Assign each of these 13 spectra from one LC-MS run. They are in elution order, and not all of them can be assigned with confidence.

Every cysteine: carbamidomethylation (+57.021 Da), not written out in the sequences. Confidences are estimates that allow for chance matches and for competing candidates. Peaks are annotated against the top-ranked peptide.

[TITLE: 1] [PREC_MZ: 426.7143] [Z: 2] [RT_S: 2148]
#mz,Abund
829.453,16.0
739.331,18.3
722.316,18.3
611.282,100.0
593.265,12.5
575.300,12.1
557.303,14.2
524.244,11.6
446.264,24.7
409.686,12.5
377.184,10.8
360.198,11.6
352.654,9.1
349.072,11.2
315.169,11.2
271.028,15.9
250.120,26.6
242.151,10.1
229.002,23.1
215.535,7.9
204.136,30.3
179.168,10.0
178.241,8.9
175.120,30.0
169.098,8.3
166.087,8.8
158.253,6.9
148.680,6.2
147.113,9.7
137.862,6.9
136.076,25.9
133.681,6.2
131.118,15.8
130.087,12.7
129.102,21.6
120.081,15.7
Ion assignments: 175.120: y(1), 377.184: y(3), 524.244: y(4), 611.282: y(5), 739.331: y(6), 242.151: b(2), 593.265: y(5)-H2O, 722.316: y(6)-NH3, 120.081: immonium F
What it could be: {"IQSFSDR": "very strong, 99%"}
Elemental formula: C36H57N11O13 | Calculated mass: 851.4137 Da | Species: Caenorhabditis elegans | Neutral mass: 851.414 Da

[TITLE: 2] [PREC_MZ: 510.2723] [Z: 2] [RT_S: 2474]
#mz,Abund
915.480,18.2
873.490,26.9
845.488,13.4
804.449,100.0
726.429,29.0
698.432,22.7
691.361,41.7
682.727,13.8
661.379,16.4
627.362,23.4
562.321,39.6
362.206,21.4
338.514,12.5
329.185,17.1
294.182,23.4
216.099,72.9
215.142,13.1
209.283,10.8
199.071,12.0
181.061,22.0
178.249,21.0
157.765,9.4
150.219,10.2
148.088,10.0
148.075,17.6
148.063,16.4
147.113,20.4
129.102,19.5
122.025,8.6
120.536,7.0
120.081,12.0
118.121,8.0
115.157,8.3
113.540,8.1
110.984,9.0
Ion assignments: 147.113: y(1), 362.206: y(3), 562.321: y(5), 691.361: y(6), 804.449: y(7), 216.099: b(2), 329.185: b(3), 129.102: y(1)-H2O, 915.480: y(8)-NH3, 199.071: b(2)-NH3
What it could be: {"SQLESLSQK": "very strong, 98%"}
Elemental formula: C42H74N12O17 | Calculated mass: 1018.5295 Da | Neutral mass: 1018.530 Da

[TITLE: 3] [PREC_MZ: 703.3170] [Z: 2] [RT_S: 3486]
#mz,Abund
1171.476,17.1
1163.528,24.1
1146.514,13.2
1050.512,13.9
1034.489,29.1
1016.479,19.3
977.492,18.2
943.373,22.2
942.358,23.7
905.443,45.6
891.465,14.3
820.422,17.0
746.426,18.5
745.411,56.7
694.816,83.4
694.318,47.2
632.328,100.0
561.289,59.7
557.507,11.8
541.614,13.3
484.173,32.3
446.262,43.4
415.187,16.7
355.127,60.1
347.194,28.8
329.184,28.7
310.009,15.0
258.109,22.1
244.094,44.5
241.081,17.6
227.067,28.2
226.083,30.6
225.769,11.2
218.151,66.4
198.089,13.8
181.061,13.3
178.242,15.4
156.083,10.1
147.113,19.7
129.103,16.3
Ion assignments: 147.113: y(1), 218.151: y(2), 347.194: y(3), 446.262: y(4), 561.289: y(5), 632.328: y(6), 745.411: y(7), 905.443: y(8), 1034.489: y(9), 244.094: b(2), 129.103: y(1)-H2O, 329.184: y(3)-H2O, 1016.479: y(9)-H2O, 226.083: b(2)-H2O, 227.067: b(2)-NH3, 355.127: b(3)-NH3, 484.173: b(4)-NH3, 942.358: b(8)-H2O, 694.318: precursor-H2O^2, 258.109: int. QE, 415.187: int. ADVE
What it could be: {"QDQECLADVEAK": "very strong, 99%"}
Elemental formula: C56H92N16O24S | Calculated mass: 1404.6191 Da | Species: Caenorhabditis elegans | Neutral mass: 1404.619 Da

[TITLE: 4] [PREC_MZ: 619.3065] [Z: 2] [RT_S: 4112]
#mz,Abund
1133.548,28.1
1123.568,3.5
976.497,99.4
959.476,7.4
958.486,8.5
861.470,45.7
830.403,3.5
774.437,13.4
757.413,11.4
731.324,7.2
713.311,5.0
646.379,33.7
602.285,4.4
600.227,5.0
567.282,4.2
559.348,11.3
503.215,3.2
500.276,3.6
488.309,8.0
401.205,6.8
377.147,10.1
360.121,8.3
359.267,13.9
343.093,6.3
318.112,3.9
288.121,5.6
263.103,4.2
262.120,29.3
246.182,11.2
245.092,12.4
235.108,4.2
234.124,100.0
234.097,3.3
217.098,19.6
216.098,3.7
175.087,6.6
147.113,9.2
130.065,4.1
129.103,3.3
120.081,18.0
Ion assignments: 147.113: y(1), 246.182: y(2), 359.267: y(3), 488.309: y(4), 559.348: y(5), 646.379: y(6), 774.437: y(7), 861.470: y(8), 976.497: y(9), 1123.568: y(10), 262.120: b(2), 377.147: b(3), 129.103: y(1)-H2O, 757.413: y(7)-NH3, 958.486: y(9)-H2O, 959.476: y(9)-NH3, 245.092: b(2)-NH3, 360.121: b(3)-NH3, 234.124: a(2), 216.098: int. SQ, 235.108: int. FD-CO, 263.103: int. FD, 288.121: int. SAE, 401.205: int. SAEL, 120.081: immonium F
What it could be: {"NFDSQSAELVK": "very strong, 99%"}
Elemental formula: C53H84N14O20 | Calculated mass: 1236.5986 Da | Species: Caenorhabditis elegans | Neutral mass: 1236.598 Da

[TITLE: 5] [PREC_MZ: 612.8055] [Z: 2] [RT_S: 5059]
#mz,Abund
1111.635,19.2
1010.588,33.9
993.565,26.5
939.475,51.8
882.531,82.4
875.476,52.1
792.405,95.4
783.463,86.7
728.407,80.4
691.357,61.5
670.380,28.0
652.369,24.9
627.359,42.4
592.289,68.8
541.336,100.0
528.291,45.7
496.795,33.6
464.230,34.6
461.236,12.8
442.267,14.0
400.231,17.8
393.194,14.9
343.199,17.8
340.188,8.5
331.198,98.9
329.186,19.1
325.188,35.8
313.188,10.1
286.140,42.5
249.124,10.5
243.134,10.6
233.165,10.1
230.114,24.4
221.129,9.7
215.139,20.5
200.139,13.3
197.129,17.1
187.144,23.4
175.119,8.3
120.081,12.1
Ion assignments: 175.119: y(1), 393.194: y(3), 464.230: y(4), 592.289: y(5), 691.357: y(6), 792.405: y(7), 939.475: y(8), 286.140: b(3), 400.231: y(4)-CH4SO, 528.291: y(5)-CH4SO, 627.359: y(6)-CH4SO, 728.407: y(7)-CH4SO, 875.476: y(8)-CH4SO, 461.236: y(8)-H2O^2, 120.081: immonium F
What it could be: {"GDIFTVQAAM(ox)R": "very strong, 99%"}
Elemental formula: C52H85N15O17S | Calculated mass: 1223.5969 Da | Neutral mass: 1223.596 Da
Likely also present: ITQVLEPLPSK, 2+, precursor 612.86. Ions: 215.139: b(2), 331.198: y(3), 343.199: b(3), 442.267: b(4), 541.336: y(5), 670.380: y(6), 783.463: y(7), 882.531: y(8), 1010.588: y(9), 1111.635: y(10)

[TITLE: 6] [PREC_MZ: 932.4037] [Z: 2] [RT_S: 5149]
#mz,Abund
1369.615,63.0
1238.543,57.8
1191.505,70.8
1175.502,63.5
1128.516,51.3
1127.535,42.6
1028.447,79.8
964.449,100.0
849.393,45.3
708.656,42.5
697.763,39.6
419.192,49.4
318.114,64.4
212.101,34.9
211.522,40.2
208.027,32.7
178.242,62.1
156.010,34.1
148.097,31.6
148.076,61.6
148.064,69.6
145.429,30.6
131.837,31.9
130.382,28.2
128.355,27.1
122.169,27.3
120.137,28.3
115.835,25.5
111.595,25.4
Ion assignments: 1028.447: y(8), 1191.505: y(9), 318.114: b(3), 964.449: y(8)-CH4SO, 1369.615: y(11)-CH4SO
What it could be: {"MADLNQYYTQNAEM(ox)R": "weak, 60%"}
Neutral mass: 1862.793 Da

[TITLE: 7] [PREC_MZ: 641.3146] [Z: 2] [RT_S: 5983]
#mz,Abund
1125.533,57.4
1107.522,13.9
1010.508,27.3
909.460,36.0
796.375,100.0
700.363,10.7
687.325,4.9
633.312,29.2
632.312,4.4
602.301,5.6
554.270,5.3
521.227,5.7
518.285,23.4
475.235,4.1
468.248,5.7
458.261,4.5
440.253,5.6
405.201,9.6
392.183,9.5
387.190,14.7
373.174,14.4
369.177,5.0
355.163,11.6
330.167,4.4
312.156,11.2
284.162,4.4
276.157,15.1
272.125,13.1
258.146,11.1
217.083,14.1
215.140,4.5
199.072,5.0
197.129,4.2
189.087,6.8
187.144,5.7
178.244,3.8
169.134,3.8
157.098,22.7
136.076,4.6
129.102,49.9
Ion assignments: 276.157: y(2), 405.201: y(3), 518.285: y(4), 633.312: y(5), 796.375: y(6), 909.460: y(7), 1010.508: y(8), 1125.533: y(9), 157.098: b(2), 272.125: b(3), 373.174: b(4), 258.146: y(2)-H2O, 387.190: y(3)-H2O, 1107.522: y(9)-H2O, 554.270: y(9)-H2O^2, 355.163: b(4)-H2O, 468.248: b(5)-H2O, 129.102: a(2), 632.312: precursor-H2O^2, 187.144: int. TL-CO, 189.087: int. DT-CO, 197.129: int. TL-H2O, 199.072: int. DT-H2O, 215.140: int. TL, 217.083: int. DT, 312.156: int. DTL-H2O, 330.167: int. DTL, 392.183: int. LYD, 521.227: int. YDLE, 136.076: immonium Y
What it could be: {"GVDTLYDLEEK": "very strong, 99%"}
Elemental formula: C56H88N12O22 | Calculated mass: 1280.6136 Da | Species: Caenorhabditis elegans | Neutral mass: 1280.615 Da

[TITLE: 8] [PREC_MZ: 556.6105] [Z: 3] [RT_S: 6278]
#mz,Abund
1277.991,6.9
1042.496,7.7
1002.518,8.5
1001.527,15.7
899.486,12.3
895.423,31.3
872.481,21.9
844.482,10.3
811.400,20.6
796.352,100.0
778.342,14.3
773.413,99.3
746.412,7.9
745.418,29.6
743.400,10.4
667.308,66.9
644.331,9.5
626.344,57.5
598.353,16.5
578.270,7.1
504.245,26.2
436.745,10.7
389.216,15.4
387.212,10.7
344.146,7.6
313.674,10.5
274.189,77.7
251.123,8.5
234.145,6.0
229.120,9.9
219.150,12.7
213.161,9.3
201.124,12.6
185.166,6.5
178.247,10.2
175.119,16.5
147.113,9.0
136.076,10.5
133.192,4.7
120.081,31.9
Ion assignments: 175.119: y(1), 274.189: y(2), 389.216: y(3), 504.245: y(4), 667.308: y(5), 796.352: y(6), 895.423: y(7), 1042.496: y(8), 626.344: b(6), 313.674: b(6)^2, 773.413: b(7), 387.212: b(7)^2, 872.481: b(8), 436.745: b(8)^2, 1001.527: b(9), 778.342: y(6)-H2O, 598.353: a(6), 745.418: a(7), 844.482: a(8), 201.124: int. VE-CO, 229.120: int. VE, 120.081: immonium F, 136.076: immonium Y
What it could be: {"RPPGFAFVEYDDVR": "very strong, 99%"}
Elemental formula: C77H110N20O22 | Calculated mass: 1666.8104 Da | Species: Caenorhabditis elegans | Neutral mass: 1666.810 Da

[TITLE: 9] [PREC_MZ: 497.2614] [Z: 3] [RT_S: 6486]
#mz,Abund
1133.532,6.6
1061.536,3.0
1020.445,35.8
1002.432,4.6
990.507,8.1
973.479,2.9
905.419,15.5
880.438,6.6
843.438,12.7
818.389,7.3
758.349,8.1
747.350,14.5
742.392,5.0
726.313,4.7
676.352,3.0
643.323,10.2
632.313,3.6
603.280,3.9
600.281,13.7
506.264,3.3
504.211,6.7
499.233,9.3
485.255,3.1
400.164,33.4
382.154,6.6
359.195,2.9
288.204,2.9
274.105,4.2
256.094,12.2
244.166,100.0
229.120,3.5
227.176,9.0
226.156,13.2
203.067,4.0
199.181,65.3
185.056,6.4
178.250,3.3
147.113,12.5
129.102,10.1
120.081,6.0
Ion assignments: 147.113: y(1), 244.166: y(2), 359.195: y(3), 506.264: y(4), 643.323: y(5), 742.392: y(6), 843.438: y(7), 990.507: y(8), 1061.536: y(9), 227.176: b(2), 129.102: y(1)-H2O, 226.156: y(2)-H2O, 973.479: y(8)-NH3, 199.181: a(2), 185.056: int. DS-H2O, 203.067: int. DS, 229.120: int. ID, 256.094: int. DSA-H2O, 274.105: int. DSA, 400.164: int. HFD, 485.255: int. FTVH, 499.233: int. VHFD, 120.081: immonium F
What it could be: {"LIDSAFTVHFDPK": "very strong, 99%"}
Elemental formula: C70H104N16O20 | Calculated mass: 1488.7613 Da | Species: Caenorhabditis elegans | Neutral mass: 1488.762 Da

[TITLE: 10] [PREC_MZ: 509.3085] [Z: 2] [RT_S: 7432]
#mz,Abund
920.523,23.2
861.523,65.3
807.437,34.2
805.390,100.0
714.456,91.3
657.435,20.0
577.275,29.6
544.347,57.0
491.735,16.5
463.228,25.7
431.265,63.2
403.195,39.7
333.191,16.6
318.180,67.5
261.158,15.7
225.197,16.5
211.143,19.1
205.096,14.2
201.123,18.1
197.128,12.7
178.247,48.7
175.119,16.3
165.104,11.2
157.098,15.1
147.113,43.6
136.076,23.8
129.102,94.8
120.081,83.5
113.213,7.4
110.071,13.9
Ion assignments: 147.113: y(1), 261.158: y(2), 318.180: y(3), 431.265: y(4), 544.347: y(5), 657.435: y(6), 714.456: y(7), 861.523: y(8), 157.098: b(2), 129.102: a(2), 120.081: immonium F
What it could be: {"GVFGLLIGNK": "very strong, 99%"}
Elemental formula: C48H80N12O12 | Calculated mass: 1016.6019 Da | Species: Caenorhabditis elegans | Neutral mass: 1016.602 Da

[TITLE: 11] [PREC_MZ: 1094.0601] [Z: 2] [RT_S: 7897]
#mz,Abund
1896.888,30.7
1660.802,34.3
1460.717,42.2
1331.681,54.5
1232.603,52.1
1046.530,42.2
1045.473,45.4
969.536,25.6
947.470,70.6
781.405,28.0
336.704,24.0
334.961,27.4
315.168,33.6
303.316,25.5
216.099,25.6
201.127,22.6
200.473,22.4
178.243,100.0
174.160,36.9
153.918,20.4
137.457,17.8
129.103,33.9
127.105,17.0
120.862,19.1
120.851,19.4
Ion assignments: 947.470: y(8), 1046.530: y(9), 1232.603: y(10), 1331.681: y(11), 1460.717: y(12), 1660.802: y(14), 129.103: y(1)-H2O, 315.168: int. VSQ
What it could be: {"LVSQVAEEVWVCDNQGILK": "strong, 90%"}
Elemental formula: C96H155N25O31S | Calculated mass: 2186.1042 Da | Species: Caenorhabditis elegans | Neutral mass: 2186.106 Da

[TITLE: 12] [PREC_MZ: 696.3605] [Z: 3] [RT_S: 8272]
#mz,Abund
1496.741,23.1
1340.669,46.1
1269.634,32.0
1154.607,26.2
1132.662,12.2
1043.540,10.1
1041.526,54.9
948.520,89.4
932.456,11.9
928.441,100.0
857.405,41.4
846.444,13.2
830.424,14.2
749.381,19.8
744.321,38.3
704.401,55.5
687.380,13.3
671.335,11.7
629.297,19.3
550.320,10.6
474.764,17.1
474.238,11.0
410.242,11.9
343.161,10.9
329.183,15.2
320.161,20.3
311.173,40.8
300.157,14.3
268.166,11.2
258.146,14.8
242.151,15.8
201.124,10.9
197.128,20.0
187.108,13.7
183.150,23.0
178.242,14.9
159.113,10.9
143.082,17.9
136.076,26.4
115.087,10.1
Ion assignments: 629.297: y(5), 744.321: y(6), 857.405: y(7), 928.441: y(8), 1041.526: y(9), 1154.607: y(10), 1269.634: y(11), 1340.669: y(12), 1496.741: y(14), 830.424: y(15)^2, 143.082: b(2), 242.151: b(3), 329.183: b(4), 311.173: b(4)-H2O, 410.242: b(5)-H2O, 115.087: a(2), 159.113: int. VS-CO, 187.108: int. VS, 258.146: int. AVS, 300.157: int. ADL, 320.161: int. VYG, 343.161: int. GVAD, 136.076: immonium Y
What it could be: {"AAVSVYGVADLLALDEDTHK": "very strong, 99%"}
Elemental formula: C92H147N23O32 | Calculated mass: 2086.0582 Da | Species: Caenorhabditis elegans | Neutral mass: 2086.060 Da

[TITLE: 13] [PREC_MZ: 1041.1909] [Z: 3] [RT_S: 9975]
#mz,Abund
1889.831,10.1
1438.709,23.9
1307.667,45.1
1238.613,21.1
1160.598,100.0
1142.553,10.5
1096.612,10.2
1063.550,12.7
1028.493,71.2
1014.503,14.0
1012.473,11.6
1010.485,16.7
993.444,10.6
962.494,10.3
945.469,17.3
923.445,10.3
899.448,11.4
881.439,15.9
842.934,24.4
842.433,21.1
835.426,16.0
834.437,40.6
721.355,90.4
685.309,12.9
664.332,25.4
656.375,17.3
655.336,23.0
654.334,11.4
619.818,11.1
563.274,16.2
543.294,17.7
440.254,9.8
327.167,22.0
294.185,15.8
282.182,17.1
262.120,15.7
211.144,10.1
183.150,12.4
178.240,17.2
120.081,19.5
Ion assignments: 294.185: y(2), 664.332: y(6), 721.355: y(7), 834.437: y(8), 962.494: y(9), 1063.550: y(10), 1160.598: y(11), 1307.667: y(12), 654.334: y(12)^2, 1438.709: y(13), 685.309: b(7), 899.448: b(9), 1028.493: b(10), 945.469: y(9)-NH3, 881.439: b(9)-H2O, 1010.485: b(10)-H2O, 183.150: int. PI-CO, 211.144: int. PI, 262.120: int. FN, 282.182: int. PIA, 327.167: int. PTQ, 440.254: int. PTQI, 543.294: int. PIAFN, 656.375: int. PIAFNL, 120.081: immonium F
What it could be: {"SPITGNDLTEPIAFNLMFPTQIGPTGDFK": "strong, 90%"}
Elemental formula: C142H217N33O44S | Calculated mass: 3120.5478 Da | Species: Caenorhabditis elegans | Neutral mass: 3120.551 Da

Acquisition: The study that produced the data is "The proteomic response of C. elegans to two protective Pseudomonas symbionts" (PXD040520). Biological source: Caenorhabditis elegans. Sample conditions: material: whole body; genotype: wild type; treatment: Escherichia coli OP50 (control); time: 12 h post L4 (young adult); medium: peptone-free medium plates. Protease for the digest: trypsin. Acquisition details: instrument Orbitrap Fusion Lumos, fragmentation HCD.